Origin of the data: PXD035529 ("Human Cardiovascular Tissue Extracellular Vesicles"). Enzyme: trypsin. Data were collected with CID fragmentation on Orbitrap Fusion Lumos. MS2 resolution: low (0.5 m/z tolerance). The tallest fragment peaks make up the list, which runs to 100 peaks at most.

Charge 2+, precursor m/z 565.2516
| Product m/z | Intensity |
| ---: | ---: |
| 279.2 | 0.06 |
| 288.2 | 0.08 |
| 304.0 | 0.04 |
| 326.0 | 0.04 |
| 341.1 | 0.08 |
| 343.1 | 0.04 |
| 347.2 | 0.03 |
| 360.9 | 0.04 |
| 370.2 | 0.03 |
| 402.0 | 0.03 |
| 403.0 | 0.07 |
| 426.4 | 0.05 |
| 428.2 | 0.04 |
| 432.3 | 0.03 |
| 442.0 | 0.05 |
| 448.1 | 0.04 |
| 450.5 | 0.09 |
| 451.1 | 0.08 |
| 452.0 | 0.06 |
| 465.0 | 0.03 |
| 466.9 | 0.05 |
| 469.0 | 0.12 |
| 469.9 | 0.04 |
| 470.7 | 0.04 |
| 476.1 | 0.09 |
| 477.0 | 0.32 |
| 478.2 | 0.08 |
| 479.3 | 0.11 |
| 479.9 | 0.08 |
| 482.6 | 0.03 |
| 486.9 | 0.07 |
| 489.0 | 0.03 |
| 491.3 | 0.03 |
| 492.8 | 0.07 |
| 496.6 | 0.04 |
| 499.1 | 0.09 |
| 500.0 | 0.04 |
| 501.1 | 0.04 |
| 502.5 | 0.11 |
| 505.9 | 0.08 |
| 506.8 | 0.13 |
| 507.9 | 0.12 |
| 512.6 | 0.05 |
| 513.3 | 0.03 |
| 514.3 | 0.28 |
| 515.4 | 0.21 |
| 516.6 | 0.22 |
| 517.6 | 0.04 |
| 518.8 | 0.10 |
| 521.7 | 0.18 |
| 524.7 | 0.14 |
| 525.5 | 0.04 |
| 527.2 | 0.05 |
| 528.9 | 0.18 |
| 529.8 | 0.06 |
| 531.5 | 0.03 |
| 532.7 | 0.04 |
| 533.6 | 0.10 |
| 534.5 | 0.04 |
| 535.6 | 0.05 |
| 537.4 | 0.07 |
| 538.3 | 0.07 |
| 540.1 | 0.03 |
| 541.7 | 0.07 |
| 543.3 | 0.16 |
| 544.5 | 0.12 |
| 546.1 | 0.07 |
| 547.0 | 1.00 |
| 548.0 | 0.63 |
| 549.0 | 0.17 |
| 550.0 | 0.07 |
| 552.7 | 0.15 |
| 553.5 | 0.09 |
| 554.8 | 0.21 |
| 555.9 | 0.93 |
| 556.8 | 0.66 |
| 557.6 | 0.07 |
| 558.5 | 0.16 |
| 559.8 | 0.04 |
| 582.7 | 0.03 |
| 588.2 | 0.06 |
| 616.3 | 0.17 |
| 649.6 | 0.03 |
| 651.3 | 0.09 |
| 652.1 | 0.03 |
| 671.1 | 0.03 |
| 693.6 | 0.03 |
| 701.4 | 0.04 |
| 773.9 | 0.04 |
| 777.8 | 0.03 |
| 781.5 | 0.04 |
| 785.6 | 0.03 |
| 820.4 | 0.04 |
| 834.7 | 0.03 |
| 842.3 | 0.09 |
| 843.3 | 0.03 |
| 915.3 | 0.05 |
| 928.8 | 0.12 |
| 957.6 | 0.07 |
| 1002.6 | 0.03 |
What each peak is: no assignments
Suggested sequence: unidentified
Measured neutral mass: 1128.489 Da